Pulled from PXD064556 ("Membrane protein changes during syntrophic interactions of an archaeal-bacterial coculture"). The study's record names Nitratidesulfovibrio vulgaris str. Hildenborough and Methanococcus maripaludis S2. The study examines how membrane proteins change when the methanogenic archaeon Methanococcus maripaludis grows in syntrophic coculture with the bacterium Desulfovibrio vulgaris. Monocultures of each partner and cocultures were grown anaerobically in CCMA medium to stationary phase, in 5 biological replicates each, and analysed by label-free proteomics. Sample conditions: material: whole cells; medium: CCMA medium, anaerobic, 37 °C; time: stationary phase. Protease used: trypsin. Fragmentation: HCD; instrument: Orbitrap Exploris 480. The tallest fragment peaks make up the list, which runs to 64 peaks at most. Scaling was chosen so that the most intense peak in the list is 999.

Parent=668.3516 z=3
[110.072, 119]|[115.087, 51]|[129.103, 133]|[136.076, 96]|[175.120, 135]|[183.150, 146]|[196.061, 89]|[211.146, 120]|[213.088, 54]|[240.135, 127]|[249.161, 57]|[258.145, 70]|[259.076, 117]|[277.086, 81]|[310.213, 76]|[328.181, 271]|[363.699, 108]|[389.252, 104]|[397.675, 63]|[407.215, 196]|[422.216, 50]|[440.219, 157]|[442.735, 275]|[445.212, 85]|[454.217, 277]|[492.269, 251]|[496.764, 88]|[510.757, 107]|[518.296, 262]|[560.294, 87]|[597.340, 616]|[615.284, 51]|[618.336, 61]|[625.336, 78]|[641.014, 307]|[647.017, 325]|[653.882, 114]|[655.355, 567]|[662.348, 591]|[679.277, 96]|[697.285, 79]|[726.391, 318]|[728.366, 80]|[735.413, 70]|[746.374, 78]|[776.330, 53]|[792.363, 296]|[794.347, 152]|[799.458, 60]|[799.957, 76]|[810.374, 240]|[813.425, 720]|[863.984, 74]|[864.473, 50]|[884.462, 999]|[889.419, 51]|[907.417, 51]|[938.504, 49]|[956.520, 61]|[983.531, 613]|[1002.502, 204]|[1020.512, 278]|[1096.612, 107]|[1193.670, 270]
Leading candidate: EM[Oxidation]EKYIPIVASAHETIR [0.99]
Mods: oxidation on M2
Monoisotopic mass: 2002.0194 Da
Explained intensity: 86%
Bond coverage: 15 of 16
Protein: F420-dependent methylenetetrahydromethanopterin dehydrogenase (mtd, Q6M099)
Position in protein: 220-236
Taxon: Methanococcus maripaludis
Precursor neutral mass: 2002.033 Da
Order not shown by the fragments: T15-I16
Fragment annotation: [(110.07, "immonium H"), (136.08, "immonium Y"), (175.12, "y1+"), (183.15, "internal-IP-CO"), (211.15, "internal-IP"), (213.09, "b2-CH4SO+"), (240.14, "internal-EK-H2O"), (258.15, "internal-EK"), (259.08, "b2-H2O+"), (277.09, "b2+"), (310.21, "internal-PIV"), (328.18, "y5++"), (363.70, "y6++"), (389.25, "y3+"), (407.22, "y7++"), (442.74, "y8++"), (445.21, "b7-H2O++"), (454.22, "b7++"), (492.27, "y9++"), (510.76, "b8++"), (518.30, "y4+"), (560.29, "b9++"), (597.34, "y11++"), (625.34, "y16+++"), (647.02, "precursor-CH4SO+++"), (653.88, "y12++"), (655.36, "y5+"), (662.35, "precursor-H2O+++"), (679.28, "b5-H2O+"), (697.29, "b5+"), (726.39, "y6+"), (735.41, "y13++"), (746.37, "b6-CH4SO+"), (792.36, "b6-H2O+"), (799.46, "y14++"), (799.96, "y14++ isotope"), (810.37, "b6+"), (813.43, "y7+"), (863.98, "y15++"), (884.46, "y8+"), (889.42, "b7-H2O+"), (983.53, "y9+"), (1002.50, "b8-H2O+"), (1020.51, "b8+"), (1096.61, "y10+"), (1193.67, "y11+")]